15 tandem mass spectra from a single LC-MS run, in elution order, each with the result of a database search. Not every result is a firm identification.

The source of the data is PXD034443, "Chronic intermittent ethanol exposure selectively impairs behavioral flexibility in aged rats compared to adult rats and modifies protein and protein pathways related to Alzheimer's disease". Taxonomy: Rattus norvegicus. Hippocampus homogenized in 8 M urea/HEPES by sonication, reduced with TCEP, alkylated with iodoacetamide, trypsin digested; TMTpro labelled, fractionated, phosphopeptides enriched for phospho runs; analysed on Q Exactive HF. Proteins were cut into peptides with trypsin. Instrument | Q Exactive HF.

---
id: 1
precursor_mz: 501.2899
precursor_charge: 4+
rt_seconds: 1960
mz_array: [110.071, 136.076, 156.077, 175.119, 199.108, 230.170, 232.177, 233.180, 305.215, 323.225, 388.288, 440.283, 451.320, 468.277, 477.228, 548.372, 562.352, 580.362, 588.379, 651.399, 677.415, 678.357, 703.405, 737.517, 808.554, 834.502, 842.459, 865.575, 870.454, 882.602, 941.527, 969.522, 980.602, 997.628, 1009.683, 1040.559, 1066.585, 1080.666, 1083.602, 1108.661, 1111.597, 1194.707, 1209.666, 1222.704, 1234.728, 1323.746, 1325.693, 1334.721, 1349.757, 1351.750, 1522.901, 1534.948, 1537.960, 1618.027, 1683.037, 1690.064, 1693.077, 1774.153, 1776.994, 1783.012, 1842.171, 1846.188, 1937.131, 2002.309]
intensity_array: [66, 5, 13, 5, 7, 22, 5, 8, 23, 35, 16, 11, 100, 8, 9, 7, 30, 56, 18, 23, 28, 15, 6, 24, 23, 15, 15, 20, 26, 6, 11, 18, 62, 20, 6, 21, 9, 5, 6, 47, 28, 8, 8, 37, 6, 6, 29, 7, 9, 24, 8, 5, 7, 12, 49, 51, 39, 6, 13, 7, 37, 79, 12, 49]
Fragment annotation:
451.320,y1
980.602,b4
580.362,y2
1108.661,b5
1222.704,b6
562.352,y2-18
737.517,b1
1351.750,b7
651.399,y3
305.215,intact tag
808.554,b2
865.575,b3
1194.707,a6
1334.721,b7-17
1323.746,a7
1080.666,a5
Leading candidate: [+304.2071]-K[+304.2071]AGDQNEAEK[+304.2071]
Reliability: 99%
Explained intensity: 36% | Source protein: Na(+)/H(+) exchange regulatory cofactor NHE-RF1 (Nherf1, Q9JJ19)

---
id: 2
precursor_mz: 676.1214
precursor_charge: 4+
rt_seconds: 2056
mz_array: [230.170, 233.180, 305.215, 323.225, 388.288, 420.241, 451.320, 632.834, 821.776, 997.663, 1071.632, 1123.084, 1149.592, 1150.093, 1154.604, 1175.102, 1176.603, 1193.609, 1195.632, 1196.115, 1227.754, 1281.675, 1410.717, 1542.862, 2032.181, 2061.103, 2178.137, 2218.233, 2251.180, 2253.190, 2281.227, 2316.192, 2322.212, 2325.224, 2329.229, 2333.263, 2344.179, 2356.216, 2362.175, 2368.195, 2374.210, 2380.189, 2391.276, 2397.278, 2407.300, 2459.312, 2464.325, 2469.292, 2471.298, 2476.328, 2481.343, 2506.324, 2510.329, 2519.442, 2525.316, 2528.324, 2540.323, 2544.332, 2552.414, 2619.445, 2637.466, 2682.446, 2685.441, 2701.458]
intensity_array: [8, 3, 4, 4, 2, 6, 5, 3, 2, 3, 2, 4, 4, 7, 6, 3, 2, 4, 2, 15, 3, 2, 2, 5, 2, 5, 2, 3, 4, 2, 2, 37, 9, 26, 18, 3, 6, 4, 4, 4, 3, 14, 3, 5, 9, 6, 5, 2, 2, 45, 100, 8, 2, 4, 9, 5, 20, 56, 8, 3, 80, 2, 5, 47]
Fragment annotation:
2701.458,precursor
420.241,b1
451.320,y1
1542.862,y8
305.215,intact tag
2218.233,y11-64
997.663,y3
1227.754,y5
1281.675,b6-64
1410.717,b7-64
Leading candidate: [+304.2071]-DC[+57.0215]M[+15.9949]K[+304.2071]GEETENK[+304.2071]K[+304.2071]
Reliability: 90%
Explained intensity: 12%

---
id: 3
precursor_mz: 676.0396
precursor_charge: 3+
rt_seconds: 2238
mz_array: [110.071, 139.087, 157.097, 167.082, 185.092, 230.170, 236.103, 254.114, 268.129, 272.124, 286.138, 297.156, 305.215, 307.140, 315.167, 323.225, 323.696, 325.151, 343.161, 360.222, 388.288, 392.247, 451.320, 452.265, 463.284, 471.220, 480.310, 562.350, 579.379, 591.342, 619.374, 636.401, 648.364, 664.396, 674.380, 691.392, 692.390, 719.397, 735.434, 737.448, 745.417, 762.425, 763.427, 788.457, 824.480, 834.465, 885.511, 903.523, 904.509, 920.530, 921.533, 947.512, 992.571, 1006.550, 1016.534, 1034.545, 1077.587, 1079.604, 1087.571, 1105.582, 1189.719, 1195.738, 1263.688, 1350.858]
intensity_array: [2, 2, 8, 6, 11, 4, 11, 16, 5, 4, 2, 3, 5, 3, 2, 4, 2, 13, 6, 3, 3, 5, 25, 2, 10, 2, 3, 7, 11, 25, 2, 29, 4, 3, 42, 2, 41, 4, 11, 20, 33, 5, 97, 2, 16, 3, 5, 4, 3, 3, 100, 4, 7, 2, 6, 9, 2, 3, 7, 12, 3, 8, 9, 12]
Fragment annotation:
921.533,y6
763.427,b5
674.380,b4-18
692.390,b4
745.417,b5-18
636.401,y3
451.320,y1
591.342,b3
737.448,y4
824.480,y5
254.114,PSS-18 internal
1105.582,b9
185.092,PS internal
735.434,a5
579.379,y2
463.284,b2
1263.688,y10
1034.545,b8
157.097,PS-28 internal
1087.571,b9-18
562.350,y2-17
992.571,y7
167.082,PS-18 internal
1016.534,b8-18
343.161,APSS internal
268.129,PST-18 internal
392.247,b1
305.215,intact tag
947.512,b7
903.523,y6-18
272.124,PSS internal
664.396,a4
1079.604,y8
904.509,y6-17
360.222,y4-18^2
1077.587,a9
1006.550,a8
471.220,PSTGQ internal
619.374,y3-17
286.138,PST internal
452.265,y6-18^2
Leading candidate: [+304.2071]-SAQTAPSSAPSTGQK[+304.2071]
Reliability: 99%
Explained intensity: 86% | Source protein: Nucleoporin 214 (Nup214, D4ACK1)

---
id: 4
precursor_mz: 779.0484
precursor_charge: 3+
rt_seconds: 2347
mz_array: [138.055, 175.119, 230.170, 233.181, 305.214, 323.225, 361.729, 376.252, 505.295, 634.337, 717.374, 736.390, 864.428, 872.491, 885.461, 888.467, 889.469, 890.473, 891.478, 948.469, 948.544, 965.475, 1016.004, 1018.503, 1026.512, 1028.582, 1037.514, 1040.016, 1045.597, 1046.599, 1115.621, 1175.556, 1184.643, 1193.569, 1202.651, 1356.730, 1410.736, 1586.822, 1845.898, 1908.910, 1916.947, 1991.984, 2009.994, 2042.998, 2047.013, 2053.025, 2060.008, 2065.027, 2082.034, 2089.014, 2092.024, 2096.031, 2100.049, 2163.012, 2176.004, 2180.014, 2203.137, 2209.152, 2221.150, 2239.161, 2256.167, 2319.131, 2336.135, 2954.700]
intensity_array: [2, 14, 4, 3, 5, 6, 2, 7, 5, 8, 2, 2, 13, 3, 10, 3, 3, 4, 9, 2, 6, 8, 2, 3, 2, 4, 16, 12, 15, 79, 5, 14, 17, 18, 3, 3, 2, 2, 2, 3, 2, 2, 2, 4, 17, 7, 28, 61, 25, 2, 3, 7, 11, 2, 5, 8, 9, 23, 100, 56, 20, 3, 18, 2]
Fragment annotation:
1045.597,y6
175.119,y1
864.428,b5
965.475,b6
634.337,b3
376.252,b1
948.544,y5
505.295,b2
305.214,intact tag
1018.503,b7-18
717.374,b4-18
361.729,y3^2
Leading candidate: [+304.2071]-AEETETASS[+79.9663]PPEK[+304.2071]DR
Reliability: 65%
Other possibilities: [+304.2071]-AEETETAS[+79.9663]SPPEK[+304.2071]DR (25%)
Source protein: Protein phosphatase 4, regulatory subunit 2 (Ppp4r2, D4A8H5)

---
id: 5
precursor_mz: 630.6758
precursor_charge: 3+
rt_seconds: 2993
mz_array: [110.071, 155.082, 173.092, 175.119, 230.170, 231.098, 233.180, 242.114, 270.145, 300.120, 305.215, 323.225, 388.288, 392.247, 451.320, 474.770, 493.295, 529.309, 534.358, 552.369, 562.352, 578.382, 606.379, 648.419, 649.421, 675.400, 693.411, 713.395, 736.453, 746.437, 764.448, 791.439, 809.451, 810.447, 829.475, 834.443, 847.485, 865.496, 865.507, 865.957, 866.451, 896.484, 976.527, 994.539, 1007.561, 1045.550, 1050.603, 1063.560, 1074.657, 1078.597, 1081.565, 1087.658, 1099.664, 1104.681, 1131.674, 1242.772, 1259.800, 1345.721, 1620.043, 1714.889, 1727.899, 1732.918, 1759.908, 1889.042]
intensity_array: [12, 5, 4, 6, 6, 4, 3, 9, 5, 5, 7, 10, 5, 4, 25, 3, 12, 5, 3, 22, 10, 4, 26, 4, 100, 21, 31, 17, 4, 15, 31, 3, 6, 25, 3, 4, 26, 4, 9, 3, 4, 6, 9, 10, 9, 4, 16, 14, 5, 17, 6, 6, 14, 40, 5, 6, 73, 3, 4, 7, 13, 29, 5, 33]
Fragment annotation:
649.421,y3
693.411,b4
764.448,b5
847.485,b6-18
606.379,b3
451.320,y1
552.369,y2
675.400,b4-18
746.437,b5-18
1063.560,b8-18
493.295,b2
994.539,b7
976.527,b7-18
305.215,intact tag
809.451,y4
896.484,y5
1081.565,b8
155.082,AT-18 internal
578.382,a3
392.247,b1
865.496,b6
231.098,TE internal
173.092,AT internal
736.453,a5
534.358,y2-18
791.439,y4-18
Leading candidate: [+304.2071]-STLSATESC[+57.0215]PTK[+304.2071]
Reliability: 99%
Explained intensity: 48%

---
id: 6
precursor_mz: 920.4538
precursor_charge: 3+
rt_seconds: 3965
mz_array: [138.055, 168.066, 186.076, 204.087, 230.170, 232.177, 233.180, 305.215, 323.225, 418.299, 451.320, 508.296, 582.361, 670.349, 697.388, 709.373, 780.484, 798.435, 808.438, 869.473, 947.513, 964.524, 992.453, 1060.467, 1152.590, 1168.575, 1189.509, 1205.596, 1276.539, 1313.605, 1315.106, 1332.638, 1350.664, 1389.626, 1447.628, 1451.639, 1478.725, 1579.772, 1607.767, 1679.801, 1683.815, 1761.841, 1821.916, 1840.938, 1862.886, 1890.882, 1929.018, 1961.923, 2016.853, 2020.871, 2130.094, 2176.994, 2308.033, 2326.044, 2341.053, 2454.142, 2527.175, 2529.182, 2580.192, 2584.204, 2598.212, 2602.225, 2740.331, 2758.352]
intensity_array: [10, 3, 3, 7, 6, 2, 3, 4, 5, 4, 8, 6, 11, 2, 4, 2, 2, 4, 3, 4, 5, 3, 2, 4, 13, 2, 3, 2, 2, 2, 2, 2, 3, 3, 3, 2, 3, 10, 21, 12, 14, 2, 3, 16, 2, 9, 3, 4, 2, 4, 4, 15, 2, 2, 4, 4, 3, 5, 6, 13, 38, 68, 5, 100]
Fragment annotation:
1607.767,b10
1152.590,y8
582.361,y2
1579.772,a10
1890.882,b13
451.320,y1
947.513,b5-17
418.299,b1
869.473,y5
305.215,intact tag
798.435,y4
1961.923,b14
697.388,y3
1478.725,b9
1350.664,b8
808.438,b4
1862.886,a13
709.373,b3
1761.841,b12
Leading candidate: [+304.2071]-LC[+57.0215]MVRPC[+57.0215]EQEPGEATDMK[+304.2071]
Reliability: 99%
Explained intensity: 22% | Source protein: CCN family member 3 (Ccn3, Q9QZQ5)

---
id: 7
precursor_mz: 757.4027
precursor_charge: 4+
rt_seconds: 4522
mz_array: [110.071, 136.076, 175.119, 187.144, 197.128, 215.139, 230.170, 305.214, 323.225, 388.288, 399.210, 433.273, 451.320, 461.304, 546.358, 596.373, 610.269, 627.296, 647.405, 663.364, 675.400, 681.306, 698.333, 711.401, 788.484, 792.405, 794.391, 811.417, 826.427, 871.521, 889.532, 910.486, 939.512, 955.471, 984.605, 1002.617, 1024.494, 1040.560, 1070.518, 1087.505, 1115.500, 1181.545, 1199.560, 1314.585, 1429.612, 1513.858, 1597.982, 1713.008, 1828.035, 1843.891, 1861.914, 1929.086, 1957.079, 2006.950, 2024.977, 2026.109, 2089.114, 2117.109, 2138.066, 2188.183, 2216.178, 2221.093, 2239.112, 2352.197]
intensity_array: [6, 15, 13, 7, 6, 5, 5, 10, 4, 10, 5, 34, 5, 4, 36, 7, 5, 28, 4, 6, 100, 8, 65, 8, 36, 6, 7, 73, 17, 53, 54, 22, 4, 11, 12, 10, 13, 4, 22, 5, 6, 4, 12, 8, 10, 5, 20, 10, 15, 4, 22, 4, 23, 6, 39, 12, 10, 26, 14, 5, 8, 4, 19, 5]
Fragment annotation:
675.400,b3
811.417,y7
698.333,y6
889.532,b5
871.521,b5-18
2024.977,y14
546.358,b2
788.484,b4
433.273,b1
627.296,y5
2117.109,b12
1957.079,b11
1861.914,y13
910.486,y8
1070.518,y9
1597.982,b8
2239.112,y16
826.427,YK[+304.2071]DD internal
1828.035,b10
136.076,imm. Y
2138.066,y15
175.119,y1
984.605,b6-18
1199.560,y10
2089.114,a12
1713.008,b9
1429.612,y12
1002.617,b6
305.214,intact tag
2216.178,b13
681.306,y6-17
1314.585,y11
711.401,YK[+304.2071]D internal
596.373,YK[+304.2071] internal
794.391,y7-17
187.144,IT-28 internal
110.071,imm. H
792.405,K[+304.2071]DDE internal
663.364,K[+304.2071]DD internal
197.128,IT-18 internal
215.139,IT internal
610.269,y5-17
399.210,y3
2352.197,y17
2188.183,a13
1181.545,y10-18
1843.891,y13-18
2221.093,y16-18
647.405,a3
1929.086,a11
Leading candidate: [+304.2071]-QIEITIYK[+304.2071]DDEC[+57.0215]VLANNSHR
Reliability: 99%
Explained intensity: 91% | Source protein: Dystonin (Dst, A0A8I5ZQD4)

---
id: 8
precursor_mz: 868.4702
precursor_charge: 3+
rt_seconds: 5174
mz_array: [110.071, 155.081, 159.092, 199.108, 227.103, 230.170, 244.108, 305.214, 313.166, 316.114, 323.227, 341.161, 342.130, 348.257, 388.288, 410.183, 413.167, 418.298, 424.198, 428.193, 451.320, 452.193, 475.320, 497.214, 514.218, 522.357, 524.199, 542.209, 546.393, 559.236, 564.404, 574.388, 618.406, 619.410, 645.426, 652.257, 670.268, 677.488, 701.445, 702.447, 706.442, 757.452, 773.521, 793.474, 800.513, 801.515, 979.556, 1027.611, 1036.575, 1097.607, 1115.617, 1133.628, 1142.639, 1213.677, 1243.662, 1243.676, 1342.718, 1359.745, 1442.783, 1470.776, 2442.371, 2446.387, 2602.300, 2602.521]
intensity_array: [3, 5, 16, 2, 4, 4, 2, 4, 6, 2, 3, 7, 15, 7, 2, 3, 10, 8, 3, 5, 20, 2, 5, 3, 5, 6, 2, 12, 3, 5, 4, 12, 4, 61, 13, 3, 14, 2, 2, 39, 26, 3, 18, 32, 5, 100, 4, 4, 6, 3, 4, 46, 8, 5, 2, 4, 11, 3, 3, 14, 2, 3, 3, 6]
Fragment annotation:
801.515,b6
619.410,y3
1133.628,y8
702.447,b5
793.474,y5
706.442,y4
451.320,y1
773.521,a6
159.092,imm. W
342.130,PED internal
670.268,PEDAEQ internal
1470.776,b12
645.426,b4
574.388,b3
542.209,PEDAE internal
1342.718,b11
413.167,PEDA internal
418.298,b1
1142.639,b9
341.161,PGW internal
1036.575,y7
522.357,y2
428.193,PGWS internal
155.081,PG internal
475.320,b2
1213.677,b10
227.103,PE internal
305.214,intact tag
979.556,y6
1243.676,y9-18
1027.611,b8
1115.617,y8-18
546.393,a3
1442.783,a12
244.108,GW internal
199.108,PE-28 internal
316.114,EDA internal
Leading candidate: [+304.2071]-LGVAGVPEDAEQPGWSSPAK[+304.2071]
Reliability: 99%
Explained intensity: 86% | Source protein: Tyrosine-protein kinase (Abl2, F1M0N1)

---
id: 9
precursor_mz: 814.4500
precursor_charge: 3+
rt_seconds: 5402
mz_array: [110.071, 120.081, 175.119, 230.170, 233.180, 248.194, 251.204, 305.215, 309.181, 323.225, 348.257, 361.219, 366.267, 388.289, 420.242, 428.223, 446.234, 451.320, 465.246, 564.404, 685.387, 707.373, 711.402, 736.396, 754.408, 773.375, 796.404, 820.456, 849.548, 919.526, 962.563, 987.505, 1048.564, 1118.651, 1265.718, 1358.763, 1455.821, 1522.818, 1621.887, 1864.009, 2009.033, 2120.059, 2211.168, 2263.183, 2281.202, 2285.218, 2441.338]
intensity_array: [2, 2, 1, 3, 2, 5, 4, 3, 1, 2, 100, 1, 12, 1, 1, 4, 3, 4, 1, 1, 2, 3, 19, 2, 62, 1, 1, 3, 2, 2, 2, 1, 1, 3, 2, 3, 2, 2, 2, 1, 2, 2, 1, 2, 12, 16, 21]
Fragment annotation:
2441.338,precursor
451.320,y1
305.215,intact tag
820.456,b4
707.373,b3
1118.651,y7
1522.818,y10
849.548,y4
120.081,imm. F
1265.718,y8
1621.887,y11
919.526,b5
1048.564,b6
987.505,b14-17^2
465.246,b1
1864.009,y13
Leading candidate: [+304.2071]-C[+57.0215]LELVEQFGPDELRK[+304.2071]
Reliability: 90%
Explained intensity: 16% | Source protein: FAST kinase domain-containing protein 4 (Tbrg4, Q5M9G9)

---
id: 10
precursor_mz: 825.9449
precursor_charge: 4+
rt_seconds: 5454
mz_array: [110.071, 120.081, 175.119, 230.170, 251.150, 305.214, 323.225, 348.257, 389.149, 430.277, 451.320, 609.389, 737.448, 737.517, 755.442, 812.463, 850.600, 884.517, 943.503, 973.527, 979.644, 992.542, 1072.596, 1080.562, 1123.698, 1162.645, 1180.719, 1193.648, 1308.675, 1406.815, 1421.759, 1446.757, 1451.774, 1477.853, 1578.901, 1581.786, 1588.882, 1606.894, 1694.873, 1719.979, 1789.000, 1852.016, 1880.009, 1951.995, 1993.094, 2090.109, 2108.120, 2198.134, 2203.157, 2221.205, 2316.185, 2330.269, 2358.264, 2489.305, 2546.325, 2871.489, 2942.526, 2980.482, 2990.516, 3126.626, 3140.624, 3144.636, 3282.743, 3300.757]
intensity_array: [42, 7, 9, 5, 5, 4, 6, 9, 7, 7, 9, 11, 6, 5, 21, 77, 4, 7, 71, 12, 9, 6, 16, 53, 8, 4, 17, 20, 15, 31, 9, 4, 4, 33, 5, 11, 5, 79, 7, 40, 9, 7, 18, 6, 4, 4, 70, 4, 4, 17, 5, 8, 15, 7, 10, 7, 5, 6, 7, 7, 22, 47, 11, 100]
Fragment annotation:
3300.757,precursor
1606.894,b10
812.463,y8
943.503,y9
2108.120,b14
1080.562,y10
110.071,imm. H
1719.979,b11
1477.853,b9
1406.815,b8
755.442,y7
1193.648,y11
1880.009,b12
2221.205,b15
1180.719,b6
1308.675,y12
2358.264,b16
1581.786,y14
2546.325,b18
979.644,b3
1421.759,y13
175.119,y1
2330.269,a16
1123.698,b5
2489.305,b17
1694.873,y15
3126.626,b24
1852.016,a12
430.277,y4
389.149,C[+57.0215]LD internal
2871.489,b21
251.150,LH internal
2942.526,b22
1578.901,a10
1588.882,b10-18
737.517,b1
2090.109,b14-18
1993.094,b13
305.214,intact tag
850.600,b2
Leading candidate: [+304.2071]-K[+304.2071]LEGSGPEAELC[+57.0215]LDLHMGPVEALAR
Reliability: 99%
Explained intensity: 79%

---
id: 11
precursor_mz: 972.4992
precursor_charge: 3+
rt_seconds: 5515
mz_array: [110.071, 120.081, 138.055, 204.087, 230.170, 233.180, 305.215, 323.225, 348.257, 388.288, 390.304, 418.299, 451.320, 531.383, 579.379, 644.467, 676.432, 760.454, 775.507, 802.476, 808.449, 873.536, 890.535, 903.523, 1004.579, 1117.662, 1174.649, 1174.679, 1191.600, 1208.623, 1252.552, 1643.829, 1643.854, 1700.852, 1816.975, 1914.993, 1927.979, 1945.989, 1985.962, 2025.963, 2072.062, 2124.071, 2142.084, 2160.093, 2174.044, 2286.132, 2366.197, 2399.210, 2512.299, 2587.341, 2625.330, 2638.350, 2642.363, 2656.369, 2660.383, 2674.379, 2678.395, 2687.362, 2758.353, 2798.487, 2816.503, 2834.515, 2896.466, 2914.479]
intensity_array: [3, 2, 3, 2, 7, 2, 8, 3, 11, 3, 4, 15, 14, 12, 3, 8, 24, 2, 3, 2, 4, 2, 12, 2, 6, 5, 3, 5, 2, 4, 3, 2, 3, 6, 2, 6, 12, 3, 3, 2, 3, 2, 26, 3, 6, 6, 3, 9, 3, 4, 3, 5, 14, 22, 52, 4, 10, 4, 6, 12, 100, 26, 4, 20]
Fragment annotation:
2142.084,b17-98
676.432,y3
418.299,b1
451.320,y1
1927.979,y15-98
890.535,b5
531.383,b2
644.467,b3
305.215,intact tag
1700.852,y13-98
1914.993,b14
1004.579,b6
2174.044,y17-98
1117.662,b7
1174.679,b8
390.304,a1
1174.649,y8-98
775.507,b4
579.379,y2
1643.854,b12
903.523,y6-98
1643.829,y12-98
802.476,y5-98
2025.963,y15
Leading candidate: [+304.2071]-LIIMDNLGPEQDRDTGS[+79.9663]PQK[+304.2071]
Reliability: 95%
Explained intensity: 34% | Source protein: Signal-induced proliferation-associated 1 like 3 (Sipa1l3, A0ABK0L724)

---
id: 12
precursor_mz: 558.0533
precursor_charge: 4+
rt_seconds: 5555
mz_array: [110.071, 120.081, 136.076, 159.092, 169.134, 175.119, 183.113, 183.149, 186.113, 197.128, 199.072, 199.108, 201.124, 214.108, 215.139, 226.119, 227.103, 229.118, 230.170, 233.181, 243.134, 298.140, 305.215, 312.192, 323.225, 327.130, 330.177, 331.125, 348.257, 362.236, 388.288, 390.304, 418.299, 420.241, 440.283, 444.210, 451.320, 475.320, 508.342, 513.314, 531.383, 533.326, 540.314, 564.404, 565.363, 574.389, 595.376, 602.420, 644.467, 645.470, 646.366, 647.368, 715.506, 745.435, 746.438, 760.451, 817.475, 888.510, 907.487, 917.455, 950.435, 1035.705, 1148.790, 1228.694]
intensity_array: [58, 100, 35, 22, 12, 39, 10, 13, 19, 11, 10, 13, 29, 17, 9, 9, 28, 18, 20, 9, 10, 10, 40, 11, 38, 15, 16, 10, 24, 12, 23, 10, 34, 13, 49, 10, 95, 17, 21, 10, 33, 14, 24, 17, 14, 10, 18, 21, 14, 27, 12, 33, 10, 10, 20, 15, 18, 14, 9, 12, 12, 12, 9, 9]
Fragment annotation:
451.320,y1
305.215,intact tag
418.299,b1
647.368,b3
760.451,b4
565.363,y2
533.326,b2
390.304,a1
907.487,b5
Leading candidate: [+304.2071]-LDNLM[+15.9949]LELDGTENK[+304.2071]
Reliability: 99%
Explained intensity: 20% | Source protein: Gamma-enolase (Eno2, P07323)

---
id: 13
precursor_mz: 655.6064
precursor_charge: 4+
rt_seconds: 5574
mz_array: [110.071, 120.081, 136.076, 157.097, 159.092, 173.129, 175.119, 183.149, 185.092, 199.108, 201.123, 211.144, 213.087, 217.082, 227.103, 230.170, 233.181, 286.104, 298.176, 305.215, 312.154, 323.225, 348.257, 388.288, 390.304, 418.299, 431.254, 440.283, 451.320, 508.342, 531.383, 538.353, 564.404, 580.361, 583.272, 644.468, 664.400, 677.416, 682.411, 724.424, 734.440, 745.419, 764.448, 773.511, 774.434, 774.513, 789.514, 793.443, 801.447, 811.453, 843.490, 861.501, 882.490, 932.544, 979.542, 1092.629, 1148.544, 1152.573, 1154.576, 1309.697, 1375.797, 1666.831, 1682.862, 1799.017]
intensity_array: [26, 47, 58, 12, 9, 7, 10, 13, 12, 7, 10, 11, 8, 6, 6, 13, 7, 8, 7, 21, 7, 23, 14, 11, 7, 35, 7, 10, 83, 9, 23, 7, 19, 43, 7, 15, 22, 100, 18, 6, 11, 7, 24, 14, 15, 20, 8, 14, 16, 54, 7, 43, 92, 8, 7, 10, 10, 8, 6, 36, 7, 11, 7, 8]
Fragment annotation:
677.416,y3
882.490,b5
451.320,y1
136.076,imm. Y
811.453,b4
861.501,y5
580.361,y2
418.299,b1
764.448,y4
664.400,b3-18
305.215,intact tag
682.411,b3
793.443,b4-18
183.149,PL-28 internal
157.097,PS-28 internal
185.092,PS internal
211.144,PL internal
201.123,LS internal
1092.629,b7
298.176,PLS internal
390.304,a1
979.542,b6
199.108,PE-28 internal
843.490,y5-18
173.129,LS-28 internal
431.254,y5^2
217.082,SE internal
227.103,PE internal
Leading candidate: [+304.2071]-LYTEAPLSSESYLPSPEK[+304.2071]
Reliability: 99%
Explained intensity: 61% | Source protein: Inactive phospholipase C-like protein 1 (Plcl1, Q62688)

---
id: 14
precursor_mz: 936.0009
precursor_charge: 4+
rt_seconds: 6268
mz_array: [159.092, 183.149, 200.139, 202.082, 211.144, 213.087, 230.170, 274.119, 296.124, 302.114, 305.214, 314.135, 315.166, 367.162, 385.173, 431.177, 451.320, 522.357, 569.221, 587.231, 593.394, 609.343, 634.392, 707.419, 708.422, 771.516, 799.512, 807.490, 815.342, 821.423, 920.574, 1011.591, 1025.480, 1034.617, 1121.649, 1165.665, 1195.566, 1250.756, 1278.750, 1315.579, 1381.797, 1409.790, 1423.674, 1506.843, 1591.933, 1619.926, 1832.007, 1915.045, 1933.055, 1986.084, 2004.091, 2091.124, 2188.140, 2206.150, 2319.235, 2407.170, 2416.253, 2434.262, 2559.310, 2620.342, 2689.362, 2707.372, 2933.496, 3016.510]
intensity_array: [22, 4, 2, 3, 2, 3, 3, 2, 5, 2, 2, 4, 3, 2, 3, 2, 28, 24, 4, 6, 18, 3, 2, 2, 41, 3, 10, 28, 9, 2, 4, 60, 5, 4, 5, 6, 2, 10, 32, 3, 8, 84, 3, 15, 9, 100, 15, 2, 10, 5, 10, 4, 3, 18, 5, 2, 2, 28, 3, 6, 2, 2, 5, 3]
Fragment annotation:
1619.926,b12
1409.790,b10
1011.591,b6
708.422,y4
1278.750,b9
2434.262,b20
807.490,y5
451.320,y1
522.357,y2
159.092,imm. W
593.394,y3
2206.150,b18
1832.007,b14
1506.843,b11
2004.091,b16
1933.055,b15
1250.756,a9
799.512,b4
1591.933,a12
1381.797,a10
1165.665,b8
587.231,PDTASD internal
2620.342,b21
2319.235,b19
296.124,PDT-18 internal
1986.084,b16-18
1121.649,y8
183.149,PI-28 internal
314.135,PDT internal
2091.124,b17
920.574,y6
1034.617,y7
2559.310,y21-17
609.343,PGLMPL internal
771.516,a4
385.173,PDTA internal
202.082,SN internal
213.087,PD internal
2188.140,b18-18
315.166,SNL internal
211.144,PI internal
2416.253,b20-18
367.162,PDPG internal
1915.045,b15-18
274.119,WS internal
305.214,intact tag
302.114,DW internal
431.177,SDLD internal
2707.372,b22
2689.362,b22-18
Leading candidate: [+304.2071]-RQPIPDPGLMPLPDTASDLDWSNLVDAAK[+304.2071]
Reliability: 99%
Explained intensity: 94%

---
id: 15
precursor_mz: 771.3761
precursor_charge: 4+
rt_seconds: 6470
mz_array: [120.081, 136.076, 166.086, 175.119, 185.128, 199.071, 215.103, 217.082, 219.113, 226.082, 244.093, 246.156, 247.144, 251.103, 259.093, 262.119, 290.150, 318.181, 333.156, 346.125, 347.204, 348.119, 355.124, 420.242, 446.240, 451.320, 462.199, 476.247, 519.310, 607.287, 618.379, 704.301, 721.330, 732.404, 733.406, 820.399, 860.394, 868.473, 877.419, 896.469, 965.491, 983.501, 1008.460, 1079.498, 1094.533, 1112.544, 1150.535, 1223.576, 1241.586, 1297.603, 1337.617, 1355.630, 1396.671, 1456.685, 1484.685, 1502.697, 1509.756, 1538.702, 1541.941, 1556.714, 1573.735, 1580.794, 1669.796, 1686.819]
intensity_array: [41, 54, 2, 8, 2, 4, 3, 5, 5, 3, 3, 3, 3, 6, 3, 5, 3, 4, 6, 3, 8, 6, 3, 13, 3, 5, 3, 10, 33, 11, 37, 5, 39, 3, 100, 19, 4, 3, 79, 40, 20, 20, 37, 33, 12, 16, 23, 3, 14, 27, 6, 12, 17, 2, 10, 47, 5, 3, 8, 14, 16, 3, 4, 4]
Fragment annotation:
733.406,b4
877.419,y8
136.076,imm. Y
1502.697,b10
120.081,imm. F
896.469,b5
721.330,y6
1008.460,y9
618.379,b3
519.310,b2
1079.498,y10
1297.603,y12
1150.535,y11
965.491,b6-18
983.501,b6
820.399,y7
1396.671,y13
1573.735,b11
1112.544,b7
1241.586,b8
1556.714,b11-17
420.242,b1
1094.533,b7-18
1355.630,b9
607.287,y5
1484.685,b10-18
476.247,y4
347.204,y3
175.119,y1
333.156,NFA internal
1337.617,b9-18
251.103,YS internal
219.113,FA internal
704.301,y6-17
1509.756,y14
262.119,NF internal
217.082,SE internal
860.394,y8-17
1669.796,b12-17
1686.819,b12
199.071,SE-18 internal
318.181,VFA internal
259.093,EE internal
868.473,a5
1223.576,b8-18
290.150,FAA internal
215.103,VD internal
1580.794,y15
247.144,VF internal
244.093,EN internal
346.125,SEE internal
462.199,ENFA internal
246.156,y2
226.082,EN-18 internal
446.240,NFAI internal
185.128,AI internal
Leading candidate: [+304.2071]-DVVDYSEENFAIVFAAMGVNMETAR
Reliability: 99%
Explained intensity: 97% | Source protein: V-type proton ATPase subunit B, brain isoform (Atp6v1b2, P62815)